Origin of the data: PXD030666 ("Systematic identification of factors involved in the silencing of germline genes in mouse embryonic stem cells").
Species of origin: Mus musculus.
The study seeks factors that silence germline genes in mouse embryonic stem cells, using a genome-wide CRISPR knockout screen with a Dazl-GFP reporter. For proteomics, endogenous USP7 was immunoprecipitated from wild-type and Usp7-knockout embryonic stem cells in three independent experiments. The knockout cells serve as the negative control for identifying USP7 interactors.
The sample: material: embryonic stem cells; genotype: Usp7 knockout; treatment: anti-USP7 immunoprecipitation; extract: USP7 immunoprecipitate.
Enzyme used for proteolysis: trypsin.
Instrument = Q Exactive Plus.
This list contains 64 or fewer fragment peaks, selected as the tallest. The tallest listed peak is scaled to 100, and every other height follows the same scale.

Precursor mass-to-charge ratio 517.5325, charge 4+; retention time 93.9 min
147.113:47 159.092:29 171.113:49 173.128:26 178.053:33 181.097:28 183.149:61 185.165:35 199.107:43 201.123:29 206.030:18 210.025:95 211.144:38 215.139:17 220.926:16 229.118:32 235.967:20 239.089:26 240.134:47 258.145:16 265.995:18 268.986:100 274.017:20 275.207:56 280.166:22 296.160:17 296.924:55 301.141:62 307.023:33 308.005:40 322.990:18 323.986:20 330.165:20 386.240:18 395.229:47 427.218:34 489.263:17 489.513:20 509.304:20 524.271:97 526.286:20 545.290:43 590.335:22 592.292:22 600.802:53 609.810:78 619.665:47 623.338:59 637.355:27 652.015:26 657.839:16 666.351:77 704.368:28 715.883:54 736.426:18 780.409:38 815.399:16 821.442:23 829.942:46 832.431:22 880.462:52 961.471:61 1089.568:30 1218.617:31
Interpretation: IPPTVEVIEKEQNWEKK (99%)
Molecular formula: C94H151N23O29; Intensity explained: 70%; Backbone bonds with an ion: 15 of 16; Taxon: Mus musculus; Precursor neutral mass: 2066.101 Da
What each peak is:
147.113 47 y1
159.092 29 imm. W
171.113 49 int PT-CO
173.128 26 int TV-CO
178.053 33 none
181.097 28 int PT-H2O
183.149 61 a2
185.165 35 none
199.107 43 int PT
201.123 29 int TV
206.030 18 none
210.025 95 none
211.144 38 b2
215.139 17 none
220.926 16 none
229.118 32 int VE
235.967 20 none
239.089 26 none
240.134 47 int EK-H2O
258.145 16 int EK
265.995 18 none
268.986 100 none
274.017 20 none
275.207 56 y2
280.166 22 none
296.160 17 int PPT
296.924 55 none
301.141 62 none
307.023 33 none
308.005 40 none
322.990 18 none
323.986 20 none
330.165 20 int TVE
386.240 18 y3-H2O
395.229 47 int PPTV
427.218 34 int PTVE
489.263 17 y16++++
489.513 20 y16++++ M+1
509.304 20 none
524.271 97 int PPTVE
526.286 20 int PTVEV
545.290 43 y8++
590.335 22 y4
592.292 22 none
600.802 53 y9-H2O++
609.810 78 y9++
619.665 47 y15+++
623.338 59 int PPTVEV
637.355 27 b6
652.015 26 y16+++
657.839 16 y10-NH3++
666.351 77 y10++
704.368 28 y5
715.883 54 y11++
736.426 18 b7
780.409 38 y12++
815.399 16 y6-NH3
821.442 23 none
829.942 46 y13++
832.431 22 y6
880.462 52 y14++
961.471 61 y7
1089.568 30 y8
1218.617 31 y9